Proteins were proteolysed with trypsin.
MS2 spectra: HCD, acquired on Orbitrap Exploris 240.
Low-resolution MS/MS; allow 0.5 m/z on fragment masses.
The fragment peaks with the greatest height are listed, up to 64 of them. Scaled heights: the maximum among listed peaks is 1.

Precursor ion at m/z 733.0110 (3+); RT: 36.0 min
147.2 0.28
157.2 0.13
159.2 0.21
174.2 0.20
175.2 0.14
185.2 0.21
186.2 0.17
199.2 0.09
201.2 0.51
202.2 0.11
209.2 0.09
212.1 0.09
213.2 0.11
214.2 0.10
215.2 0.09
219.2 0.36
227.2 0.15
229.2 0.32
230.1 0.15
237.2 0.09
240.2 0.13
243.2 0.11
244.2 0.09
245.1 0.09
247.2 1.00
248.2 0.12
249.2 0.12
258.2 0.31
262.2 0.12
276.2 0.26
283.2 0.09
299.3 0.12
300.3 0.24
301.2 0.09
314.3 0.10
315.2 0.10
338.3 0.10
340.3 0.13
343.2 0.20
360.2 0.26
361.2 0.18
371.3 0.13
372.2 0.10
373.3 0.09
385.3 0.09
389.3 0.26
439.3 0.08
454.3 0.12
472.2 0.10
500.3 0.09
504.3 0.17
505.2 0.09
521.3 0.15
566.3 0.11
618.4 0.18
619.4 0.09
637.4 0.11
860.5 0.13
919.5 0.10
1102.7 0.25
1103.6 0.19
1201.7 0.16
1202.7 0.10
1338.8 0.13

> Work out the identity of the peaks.
147.2 [y_1]; 276.2 [y_2]; 389.3 [y_3]; 504.3 [y_4]; 618.4 [y_5]; 860.5 [y_7]; 1102.7 [y_9]; 1201.7 [y_10]; 1338.8 [y_11]; 919.5 [y_16++]; 247.2 [b_2]; 360.2 [b_3]; 258.2 [y_2-H2O]; 371.3 [y_3-H2O]; 229.2 [b_2-H2O]; 219.2 [a_2]; 619.4 [y_5 isotope]; 1103.6 [y_9 isotope]; 1202.7 [y_10 isotope]

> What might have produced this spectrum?
MDLANNAEHVNQELNDLEK (firm)

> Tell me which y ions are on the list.
y1, y2, y3, y4, y5, y7, y9, y10, y11 and y16.